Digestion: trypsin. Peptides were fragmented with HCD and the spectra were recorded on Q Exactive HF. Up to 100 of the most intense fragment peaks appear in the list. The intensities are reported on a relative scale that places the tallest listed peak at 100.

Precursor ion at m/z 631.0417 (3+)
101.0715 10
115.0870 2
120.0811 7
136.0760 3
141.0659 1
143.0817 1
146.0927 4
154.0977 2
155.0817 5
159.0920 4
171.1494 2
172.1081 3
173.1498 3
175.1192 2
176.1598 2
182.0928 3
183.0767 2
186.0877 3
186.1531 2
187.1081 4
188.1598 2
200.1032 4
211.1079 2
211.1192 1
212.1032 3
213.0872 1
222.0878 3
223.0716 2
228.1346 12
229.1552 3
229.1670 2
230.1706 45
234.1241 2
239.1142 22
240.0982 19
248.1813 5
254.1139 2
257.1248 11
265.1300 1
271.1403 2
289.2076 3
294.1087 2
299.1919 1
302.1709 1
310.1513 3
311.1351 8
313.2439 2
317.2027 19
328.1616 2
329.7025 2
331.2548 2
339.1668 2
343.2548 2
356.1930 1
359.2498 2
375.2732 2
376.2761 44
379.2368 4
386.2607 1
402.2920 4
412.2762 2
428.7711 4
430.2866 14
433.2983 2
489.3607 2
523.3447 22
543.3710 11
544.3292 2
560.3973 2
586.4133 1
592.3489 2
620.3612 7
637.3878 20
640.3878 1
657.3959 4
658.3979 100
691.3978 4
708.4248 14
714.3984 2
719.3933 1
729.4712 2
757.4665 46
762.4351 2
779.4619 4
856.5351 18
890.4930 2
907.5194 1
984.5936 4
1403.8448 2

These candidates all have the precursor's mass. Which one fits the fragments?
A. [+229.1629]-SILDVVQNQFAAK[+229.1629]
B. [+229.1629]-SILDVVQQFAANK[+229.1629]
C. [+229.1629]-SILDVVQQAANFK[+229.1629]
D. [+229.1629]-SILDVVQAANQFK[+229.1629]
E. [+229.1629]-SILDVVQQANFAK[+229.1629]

Answer C: [+229.1629]-SILDVVQQAANFK[+229.1629]. Matched b and y ion counts: 9 for A, 10 for B, 13 for C, 10 for D and 11 for E.

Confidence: near certain, 99%
Peak assignments: 101.07 Imm-Q; 115.09 int AA-CO; 120.08 Imm-F; 143.08 int AA; 172.11 int QA-CO; 186.09 int AN; 200.10 int QA; 228.13 int VQ; 230.17 cleaved tag; 257.12 int QQ; 271.14 int QAA; 289.21 a1; 317.20 b1; 328.16 int QQA; 356.19 int VQQ; 359.25 y1-NH3; 376.28 y1; 402.29 a2; 412.28 b2-H2O; 430.29 b2; 523.34 y2; 543.37 b3; 620.36 y3-NH3; 637.39 y3; 640.39 b4-H2O; 658.40 b4; 691.40 y4-NH3; 708.42 y4; 729.47 a5; 757.47 b5; 762.44 y5-NH3; 779.46 y5; 856.54 b6; 890.49 y6-NH3; 907.52 y6; 984.59 b7